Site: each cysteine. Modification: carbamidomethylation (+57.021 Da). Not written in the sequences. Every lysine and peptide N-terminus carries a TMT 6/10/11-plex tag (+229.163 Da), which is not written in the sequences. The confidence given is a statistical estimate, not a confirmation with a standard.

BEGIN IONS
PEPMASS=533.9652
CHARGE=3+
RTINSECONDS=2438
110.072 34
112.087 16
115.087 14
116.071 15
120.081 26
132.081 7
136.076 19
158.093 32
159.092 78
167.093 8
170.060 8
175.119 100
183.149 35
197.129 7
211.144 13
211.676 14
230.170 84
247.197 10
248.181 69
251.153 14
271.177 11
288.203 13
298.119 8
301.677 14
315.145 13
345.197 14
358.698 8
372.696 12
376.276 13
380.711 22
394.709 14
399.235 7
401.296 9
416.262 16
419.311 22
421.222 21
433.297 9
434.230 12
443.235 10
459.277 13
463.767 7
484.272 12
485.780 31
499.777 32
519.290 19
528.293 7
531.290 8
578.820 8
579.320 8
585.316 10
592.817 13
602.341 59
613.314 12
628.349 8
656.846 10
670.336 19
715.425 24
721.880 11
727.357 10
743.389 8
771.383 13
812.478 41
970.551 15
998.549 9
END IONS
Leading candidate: DREGTPIWQIR (very high)
Mass error: +0.4 ppm; Matched intensity: 64%; Bonds covered: 9 of 10; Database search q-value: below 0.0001; Neutral mass: 1598.874 Da; Order not fixed by the main ion series: G4-T5
Annotation: immonium R-17 (112.087); y1-17 (158.093); immonium W (159.092); y1 (175.119); internal PI-28 (183.149); internal PI (211.144); intact tag (230.170); b2(2+) (251.153); y2-17 (271.177); y2 (288.203); y4(2+) (301.677); internal WQ (315.145); b1 (345.197); b5(2+) (394.709); y3-17 (399.235); y3 (416.262); b6-18(2+) (434.230); b6(2+) (443.235); b2-17 (484.272); y8(2+) (485.780); b7(2+) (499.777); prec-17(3+) (528.293); y4-17 (585.316); b8(2+) (592.817); y4 (602.341); b3-17 (613.314); y10(2+) (628.349); b9(2+) (656.846); b4-17 (670.336); y5 (715.425); b5-17 (771.383); y6 (812.478); y8 (970.551); b7 (998.549)

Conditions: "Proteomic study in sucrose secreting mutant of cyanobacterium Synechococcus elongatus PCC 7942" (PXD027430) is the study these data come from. This sample is of Synechococcus elongatus PCC 7942 = FACHB-805 origin. Conditions of this sample: strain: PCC 7942. The digest was prepared with trypsin. Mass spectrometer: Q Exactive HF.